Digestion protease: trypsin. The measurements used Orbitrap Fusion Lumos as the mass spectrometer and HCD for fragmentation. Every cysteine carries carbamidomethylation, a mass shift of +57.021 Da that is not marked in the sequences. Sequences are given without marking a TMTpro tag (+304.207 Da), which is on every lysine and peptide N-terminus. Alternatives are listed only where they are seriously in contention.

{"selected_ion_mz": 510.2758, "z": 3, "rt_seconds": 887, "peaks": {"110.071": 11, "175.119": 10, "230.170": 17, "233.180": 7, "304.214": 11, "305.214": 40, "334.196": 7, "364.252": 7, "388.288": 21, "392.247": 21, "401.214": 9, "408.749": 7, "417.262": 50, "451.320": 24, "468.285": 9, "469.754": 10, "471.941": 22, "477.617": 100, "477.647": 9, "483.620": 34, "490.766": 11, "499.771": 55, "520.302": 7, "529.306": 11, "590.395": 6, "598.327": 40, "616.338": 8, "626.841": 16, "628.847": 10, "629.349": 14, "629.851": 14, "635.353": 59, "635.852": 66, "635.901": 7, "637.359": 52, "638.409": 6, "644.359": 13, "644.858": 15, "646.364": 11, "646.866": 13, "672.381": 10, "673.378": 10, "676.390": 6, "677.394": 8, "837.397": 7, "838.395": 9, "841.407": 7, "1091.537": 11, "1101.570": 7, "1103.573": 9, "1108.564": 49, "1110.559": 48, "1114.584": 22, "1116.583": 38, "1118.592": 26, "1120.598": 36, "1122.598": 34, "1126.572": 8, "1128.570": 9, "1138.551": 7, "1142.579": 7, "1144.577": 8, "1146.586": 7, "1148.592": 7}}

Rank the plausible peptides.
SHS(ph)PERK, probability 0.99

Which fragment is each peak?
prec-H3PO4 3+ at 477.62; y4 2+ at 417.26; whole tag at 305.21; b3-H3PO4 at 598.33; y1 at 451.32; b1 at 392.25; H immonium at 110.07; y2 2+ at 304.21; b6-H3PO4 2+ at 490.77; b2 at 529.31; y6-H3PO4 2+ at 520.30; a1 at 364.25; y4-NH3 2+ at 408.75; y2-NH3 at 590.40

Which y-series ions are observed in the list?
y1, y2 and y4.

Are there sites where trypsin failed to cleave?
Yes: after R6 (1 in all).

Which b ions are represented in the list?
b1 and b2.

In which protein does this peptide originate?
PHD and RING finger domain-containing protein 1 (PHRF1, Q9P1Y6), residues 1189 to 1195.